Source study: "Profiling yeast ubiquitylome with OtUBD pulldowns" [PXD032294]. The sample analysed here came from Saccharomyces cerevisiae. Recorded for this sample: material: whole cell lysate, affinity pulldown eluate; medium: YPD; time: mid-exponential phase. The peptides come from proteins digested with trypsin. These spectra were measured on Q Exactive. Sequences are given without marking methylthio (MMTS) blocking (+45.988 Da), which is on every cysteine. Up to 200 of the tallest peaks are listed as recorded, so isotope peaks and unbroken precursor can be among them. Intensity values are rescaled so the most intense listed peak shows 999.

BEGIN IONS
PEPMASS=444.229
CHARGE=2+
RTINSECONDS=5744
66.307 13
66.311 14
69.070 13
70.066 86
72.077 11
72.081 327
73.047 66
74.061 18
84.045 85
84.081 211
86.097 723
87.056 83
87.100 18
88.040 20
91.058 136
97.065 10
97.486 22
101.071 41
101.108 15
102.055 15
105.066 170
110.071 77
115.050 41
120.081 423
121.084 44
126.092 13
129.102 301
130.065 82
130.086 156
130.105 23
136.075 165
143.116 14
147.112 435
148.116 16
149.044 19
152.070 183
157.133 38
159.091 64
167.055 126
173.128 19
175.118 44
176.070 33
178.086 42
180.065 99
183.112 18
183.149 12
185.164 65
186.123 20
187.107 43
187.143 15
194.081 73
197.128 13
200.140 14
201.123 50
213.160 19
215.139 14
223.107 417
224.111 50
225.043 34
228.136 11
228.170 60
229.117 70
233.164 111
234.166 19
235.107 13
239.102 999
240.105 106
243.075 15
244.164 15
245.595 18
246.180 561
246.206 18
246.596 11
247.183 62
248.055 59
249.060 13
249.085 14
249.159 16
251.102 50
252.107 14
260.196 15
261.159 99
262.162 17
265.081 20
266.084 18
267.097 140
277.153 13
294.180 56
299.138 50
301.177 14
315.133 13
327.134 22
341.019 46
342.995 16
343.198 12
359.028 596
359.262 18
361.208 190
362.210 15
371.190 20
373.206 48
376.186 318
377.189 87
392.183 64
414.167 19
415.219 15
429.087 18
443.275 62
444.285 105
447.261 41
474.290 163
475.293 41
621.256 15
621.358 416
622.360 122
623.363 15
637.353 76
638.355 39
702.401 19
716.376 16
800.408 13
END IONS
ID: SYYP[Oxidation]LTK, 35%; else another sequence or form, 65%
Assignments: Imm-P = 70.066 | Imm-T = 74.061 | Imm-K-NH3 = 84.081 | Imm-L/I = 86.097 | Imm-L/I isotope = 87.100 | Imm-K = 101.108 | y1-H2O = 129.102 | y1-NH3 = 130.086 | y1-H2O isotope = 130.105 | Imm-Y = 136.075 | y1 = 147.112 | y1 isotope = 148.116 | a2 = 223.107 | a2 isotope = 224.111 | b2 = 251.102 | b2 isotope = 252.107 | b3 = 414.167 | y4 = 474.290 | y4 isotope = 475.293 | y5 = 637.353 | y5 isotope = 638.355 | y6 = 800.408